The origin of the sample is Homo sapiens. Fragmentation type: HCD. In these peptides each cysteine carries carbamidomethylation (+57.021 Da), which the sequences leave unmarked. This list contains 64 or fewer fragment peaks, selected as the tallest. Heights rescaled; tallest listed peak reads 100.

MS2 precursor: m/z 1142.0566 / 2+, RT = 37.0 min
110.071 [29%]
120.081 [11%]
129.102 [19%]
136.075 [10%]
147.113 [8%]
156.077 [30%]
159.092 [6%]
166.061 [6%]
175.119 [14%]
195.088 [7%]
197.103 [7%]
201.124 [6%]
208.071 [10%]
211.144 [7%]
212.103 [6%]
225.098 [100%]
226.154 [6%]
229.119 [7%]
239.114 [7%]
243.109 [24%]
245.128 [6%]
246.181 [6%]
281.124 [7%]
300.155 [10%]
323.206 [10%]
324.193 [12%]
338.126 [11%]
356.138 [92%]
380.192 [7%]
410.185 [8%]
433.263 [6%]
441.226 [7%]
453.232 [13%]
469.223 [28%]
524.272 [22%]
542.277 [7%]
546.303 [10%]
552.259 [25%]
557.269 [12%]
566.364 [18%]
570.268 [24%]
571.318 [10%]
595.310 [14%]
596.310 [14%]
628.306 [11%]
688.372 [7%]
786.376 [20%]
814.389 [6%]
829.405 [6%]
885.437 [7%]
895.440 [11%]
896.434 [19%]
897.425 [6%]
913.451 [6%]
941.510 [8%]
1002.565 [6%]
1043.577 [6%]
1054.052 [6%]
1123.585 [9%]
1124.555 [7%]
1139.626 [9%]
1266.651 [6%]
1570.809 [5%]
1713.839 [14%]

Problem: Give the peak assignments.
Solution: {"y1 +H": 156.077, "y2 +S": 243.109, "y6": 557.269, "y7 +A": 628.306, "y9 +SA": 786.376, "y10 +V": 885.437, "y17": 1713.839, "b2 +SH": 225.098, "b3 +M": 356.138, "b4 +L": 469.223, "b5 +T": 570.268, "b7 +PF": 814.389, "b8 +V": 913.451, "b3-H2O": 338.126, "b5-H2O": 552.259, "b8-H2O": 895.440, "a2": 197.103, "a4": 441.226, "a5": 542.277, "internal-SI": 201.124, "internal-VE": 229.119, "internal-PF": 245.128, "H immonium": 110.071, "F immonium": 120.081}

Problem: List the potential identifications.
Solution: {"SHMLTPFVEENLVSAAGGSISH": 0.99}

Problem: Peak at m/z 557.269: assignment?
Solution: The peak at m/z 557.269 comes from y6, that is, the last 6 residues (GGSISH), charge 1+.

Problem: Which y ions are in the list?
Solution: y1, y2, y6, y7, y9, y10 and y17.

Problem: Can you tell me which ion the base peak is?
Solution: The peak at m/z 225.098 comes from b2, that is, the first 2 residues (SH), charge 1+.

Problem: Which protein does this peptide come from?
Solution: Electrogenic aspartate/glutamate antiporter SLC25A12, mitochondrial (SLC25A12, O75746), residues 191 to 212.